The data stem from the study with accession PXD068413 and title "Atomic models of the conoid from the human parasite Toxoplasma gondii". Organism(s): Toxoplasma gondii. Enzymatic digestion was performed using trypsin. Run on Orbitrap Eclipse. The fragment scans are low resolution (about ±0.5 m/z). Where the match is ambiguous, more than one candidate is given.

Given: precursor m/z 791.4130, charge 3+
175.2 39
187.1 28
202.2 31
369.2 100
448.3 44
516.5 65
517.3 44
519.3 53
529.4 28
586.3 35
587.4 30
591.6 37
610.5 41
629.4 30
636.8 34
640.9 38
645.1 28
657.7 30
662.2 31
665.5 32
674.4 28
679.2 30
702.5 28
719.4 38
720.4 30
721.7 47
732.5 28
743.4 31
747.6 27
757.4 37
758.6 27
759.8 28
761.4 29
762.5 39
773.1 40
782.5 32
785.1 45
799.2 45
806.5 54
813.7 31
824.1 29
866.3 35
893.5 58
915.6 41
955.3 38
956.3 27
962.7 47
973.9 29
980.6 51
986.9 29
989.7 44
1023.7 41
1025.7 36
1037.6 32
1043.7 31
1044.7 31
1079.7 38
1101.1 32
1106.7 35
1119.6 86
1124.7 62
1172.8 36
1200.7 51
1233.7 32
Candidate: LTLSARPSESSAQESAQIFPPR
Chance of being right: 99%
Cleavages seen: 10 of 21 | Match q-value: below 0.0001 | Measured neutral mass: 2371.217 Da | Order not shown by the fragments: L1-T2, L3-R6, P7-A12, Q13-E14
Fragment assignments: 175.2 (y(1)); 369.2 (y(3)); 516.5 (y(4)); 629.4 (y(5)); 757.4 (y(6)); 915.6 (y(8)); 1172.8 (y(10)); 866.3 (y(16)++); 1079.7 (y(20)++); 1200.7 (b(12)); 773.1 (b(15)++); 187.1 (a(2))